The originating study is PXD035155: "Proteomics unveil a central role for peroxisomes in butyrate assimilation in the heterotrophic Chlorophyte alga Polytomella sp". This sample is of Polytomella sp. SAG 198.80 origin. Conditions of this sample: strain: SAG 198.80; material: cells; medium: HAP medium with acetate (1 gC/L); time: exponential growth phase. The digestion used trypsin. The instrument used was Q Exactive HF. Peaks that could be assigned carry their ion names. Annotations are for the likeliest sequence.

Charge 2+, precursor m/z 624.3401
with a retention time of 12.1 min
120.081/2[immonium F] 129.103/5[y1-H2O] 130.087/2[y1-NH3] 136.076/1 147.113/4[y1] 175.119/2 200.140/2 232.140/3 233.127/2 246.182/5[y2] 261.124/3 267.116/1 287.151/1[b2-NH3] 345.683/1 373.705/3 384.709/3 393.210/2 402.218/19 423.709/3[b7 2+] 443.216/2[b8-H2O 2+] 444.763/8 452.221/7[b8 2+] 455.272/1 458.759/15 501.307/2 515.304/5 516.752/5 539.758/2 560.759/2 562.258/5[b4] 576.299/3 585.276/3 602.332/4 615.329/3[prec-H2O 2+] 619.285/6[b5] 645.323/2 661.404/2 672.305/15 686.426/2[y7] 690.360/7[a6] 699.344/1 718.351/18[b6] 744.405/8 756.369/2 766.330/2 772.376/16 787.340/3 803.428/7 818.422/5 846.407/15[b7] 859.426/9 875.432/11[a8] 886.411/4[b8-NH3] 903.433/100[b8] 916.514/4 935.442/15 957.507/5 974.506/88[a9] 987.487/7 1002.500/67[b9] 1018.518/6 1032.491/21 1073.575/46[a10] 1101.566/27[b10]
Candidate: FREEGVQGVVK 99%
PTMs: none
Formula: C55H90N16O17
Calculated mass: 1246.6670 Da
Mass error: -1.1 ppm
Bond coverage: 7 of 10
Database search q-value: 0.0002
Residues whose order the peaks leave open: F1-E4